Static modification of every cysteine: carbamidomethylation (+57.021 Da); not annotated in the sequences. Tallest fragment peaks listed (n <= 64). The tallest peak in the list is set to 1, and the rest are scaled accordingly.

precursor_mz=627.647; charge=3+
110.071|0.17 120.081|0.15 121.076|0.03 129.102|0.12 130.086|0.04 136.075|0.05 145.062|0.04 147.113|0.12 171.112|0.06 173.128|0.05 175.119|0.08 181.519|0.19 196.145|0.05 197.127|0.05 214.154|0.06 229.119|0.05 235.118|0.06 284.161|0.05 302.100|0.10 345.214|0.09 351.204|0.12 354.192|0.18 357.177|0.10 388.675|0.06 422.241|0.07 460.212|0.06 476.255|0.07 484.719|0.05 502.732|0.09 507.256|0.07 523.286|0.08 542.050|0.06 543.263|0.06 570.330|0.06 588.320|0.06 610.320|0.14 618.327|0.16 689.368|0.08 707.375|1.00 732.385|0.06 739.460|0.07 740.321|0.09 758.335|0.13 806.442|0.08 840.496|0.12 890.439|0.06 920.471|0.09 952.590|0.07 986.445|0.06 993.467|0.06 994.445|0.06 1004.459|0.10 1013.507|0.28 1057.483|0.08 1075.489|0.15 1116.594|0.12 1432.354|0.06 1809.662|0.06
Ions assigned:
y(1)	147.113
y(3)	351.204
y(4)	422.241
y(5)	523.286
y(6)	610.320
y(7)	707.375
y(7)(2+)	354.192
y(8)	806.442
b(8)(2+)	388.675
b(10)	1004.459
b(10)(2+)	502.732
b(11)	1075.489
y(1)-18	129.102
y(1)-17	130.086
y(7)-18	689.368
b(8)-18	758.335
b(10)-18	986.445
b(11)-18	1057.483
int(GS)	145.062
int(AV)	171.112
int(VP)	197.127
int(LD)	229.119
int(VPS)	284.161
int(PSTA)	357.177
Imm-F	120.081
Best candidate: EGKETGSSLDAVPSTAFGK (near certain)
Monoisotopic mass: 1879.9163 Da | Bonds covered: 9 of 18 | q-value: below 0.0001 | From protein: Uncharacterized protein (TGME49_219710, S8FZD4) | Organism: Toxoplasma gondii | Measured neutral mass: 1879.919 Da | Residues the ladder does not order: E1-S8, L9-D10, F17-G18

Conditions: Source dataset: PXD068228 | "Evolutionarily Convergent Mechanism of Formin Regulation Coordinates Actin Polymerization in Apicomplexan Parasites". Species: Toxoplasma gondii ME49. The sample: strain: ME49; extract: in-gel tryptic digest. Peptides were generated by digestion with trypsin. The instrument was Orbitrap Eclipse.